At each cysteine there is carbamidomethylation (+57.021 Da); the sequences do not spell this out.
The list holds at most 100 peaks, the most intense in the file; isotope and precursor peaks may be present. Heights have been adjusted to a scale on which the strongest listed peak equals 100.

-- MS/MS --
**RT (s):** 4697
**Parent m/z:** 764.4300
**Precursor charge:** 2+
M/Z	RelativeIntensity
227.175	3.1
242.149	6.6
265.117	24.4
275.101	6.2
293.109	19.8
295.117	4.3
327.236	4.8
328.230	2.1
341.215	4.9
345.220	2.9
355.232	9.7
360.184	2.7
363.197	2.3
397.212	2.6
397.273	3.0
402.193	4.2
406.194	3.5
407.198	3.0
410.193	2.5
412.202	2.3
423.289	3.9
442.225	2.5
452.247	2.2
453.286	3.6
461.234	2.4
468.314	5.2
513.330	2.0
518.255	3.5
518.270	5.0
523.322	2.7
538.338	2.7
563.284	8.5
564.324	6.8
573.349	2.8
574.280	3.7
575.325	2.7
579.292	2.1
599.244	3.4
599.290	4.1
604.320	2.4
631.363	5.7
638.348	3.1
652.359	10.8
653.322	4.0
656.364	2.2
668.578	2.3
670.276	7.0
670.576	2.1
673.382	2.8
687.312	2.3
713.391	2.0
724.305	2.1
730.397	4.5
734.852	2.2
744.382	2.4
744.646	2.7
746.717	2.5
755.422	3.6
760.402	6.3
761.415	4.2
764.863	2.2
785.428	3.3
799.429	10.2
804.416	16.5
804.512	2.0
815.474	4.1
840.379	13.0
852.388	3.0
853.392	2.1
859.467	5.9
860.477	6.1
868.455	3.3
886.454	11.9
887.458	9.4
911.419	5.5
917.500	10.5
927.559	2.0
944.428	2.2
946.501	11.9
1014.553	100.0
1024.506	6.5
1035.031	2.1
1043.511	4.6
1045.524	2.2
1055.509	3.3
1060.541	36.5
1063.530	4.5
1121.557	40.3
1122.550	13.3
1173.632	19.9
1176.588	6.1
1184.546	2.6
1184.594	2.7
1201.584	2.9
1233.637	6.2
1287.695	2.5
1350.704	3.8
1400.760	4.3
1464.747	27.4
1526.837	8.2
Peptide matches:
* GALLLNSVELEELK (prob. 0.99)
PTMs: none
Calculated monoisotopic mass: 1526.8556 Da
Explained intensity: 21%
Bonds covered: 8 of 13
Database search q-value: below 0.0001
From protein: Golgin B1 (GOLGB1, A0AAA9SMB5)
Residues: 492-505
Species: Bos taurus
Explained peaks: 1060.541 y9 | 1173.632 y10 | 946.501 y8 | 652.359 b7-NH3 | 355.232 b4 | 242.149 b3 | 760.402 y6 | 860.477 y7 iso1 | 859.467 y7 | 631.363 y5 | 468.314 b5 | 518.270 y4 | 327.236 a4 | 1043.511 y9-NH3 | 755.422 parent-H2O++

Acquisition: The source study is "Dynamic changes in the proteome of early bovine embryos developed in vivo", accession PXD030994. organism=Bos taurus. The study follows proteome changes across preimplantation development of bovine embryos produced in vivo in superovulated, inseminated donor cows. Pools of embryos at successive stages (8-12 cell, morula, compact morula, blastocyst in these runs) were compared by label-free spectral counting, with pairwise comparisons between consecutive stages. Conditions of this sample: strain: Holstein (donor dams); material: pooled embryos; setting: developed in vivo; time: blastocyst. Digestion enzyme: trypsin. Instrument = timsTOF Pro.